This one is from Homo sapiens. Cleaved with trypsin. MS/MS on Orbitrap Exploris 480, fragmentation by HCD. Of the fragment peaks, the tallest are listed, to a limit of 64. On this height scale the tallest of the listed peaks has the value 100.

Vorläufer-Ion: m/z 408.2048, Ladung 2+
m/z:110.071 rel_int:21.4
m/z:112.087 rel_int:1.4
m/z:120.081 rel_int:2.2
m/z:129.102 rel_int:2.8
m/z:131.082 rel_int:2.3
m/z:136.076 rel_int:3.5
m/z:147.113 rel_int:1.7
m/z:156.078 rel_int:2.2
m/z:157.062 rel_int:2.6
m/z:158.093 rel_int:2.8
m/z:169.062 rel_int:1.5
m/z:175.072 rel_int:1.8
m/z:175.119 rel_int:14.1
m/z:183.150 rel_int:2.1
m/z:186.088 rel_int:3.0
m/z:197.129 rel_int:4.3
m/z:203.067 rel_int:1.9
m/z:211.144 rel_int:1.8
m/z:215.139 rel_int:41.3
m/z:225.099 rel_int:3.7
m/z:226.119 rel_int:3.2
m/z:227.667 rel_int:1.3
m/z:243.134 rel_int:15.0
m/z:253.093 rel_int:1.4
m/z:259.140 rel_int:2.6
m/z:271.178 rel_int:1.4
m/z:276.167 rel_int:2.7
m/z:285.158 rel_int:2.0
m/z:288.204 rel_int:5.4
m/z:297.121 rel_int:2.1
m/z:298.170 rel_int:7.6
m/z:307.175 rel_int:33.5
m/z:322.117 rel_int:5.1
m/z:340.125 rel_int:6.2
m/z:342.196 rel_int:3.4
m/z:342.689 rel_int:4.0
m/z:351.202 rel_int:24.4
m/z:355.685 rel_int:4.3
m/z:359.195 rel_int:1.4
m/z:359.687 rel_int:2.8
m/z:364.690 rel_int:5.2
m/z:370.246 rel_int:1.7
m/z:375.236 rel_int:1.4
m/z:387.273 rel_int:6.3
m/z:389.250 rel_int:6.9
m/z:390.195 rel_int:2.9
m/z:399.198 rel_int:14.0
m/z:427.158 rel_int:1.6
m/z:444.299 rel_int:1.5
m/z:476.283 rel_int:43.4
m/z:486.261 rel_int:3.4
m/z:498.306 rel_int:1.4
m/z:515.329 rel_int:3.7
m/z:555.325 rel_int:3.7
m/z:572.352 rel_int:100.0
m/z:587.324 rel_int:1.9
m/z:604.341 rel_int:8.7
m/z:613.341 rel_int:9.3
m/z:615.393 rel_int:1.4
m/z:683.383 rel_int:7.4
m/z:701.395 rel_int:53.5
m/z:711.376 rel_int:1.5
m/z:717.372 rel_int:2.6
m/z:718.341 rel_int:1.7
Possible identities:
1) SDHISTR 0.80
2) SDHSITR 0.15
Peak annotations (best match): H immonium 110.07, R-NH3 immonium 112.09, y1-NH3 158.09, a2 175.07, y1 175.12, b2 203.07, y2-NH3 259.14, y2 276.17, y5-H2O++ 298.17, y5++ 307.18, b3-H2O 322.12, b3 340.13, y6-H2O++ 355.69, y6++ 364.69, precursor-H2O++ 399.20, y4 476.28, y5 613.34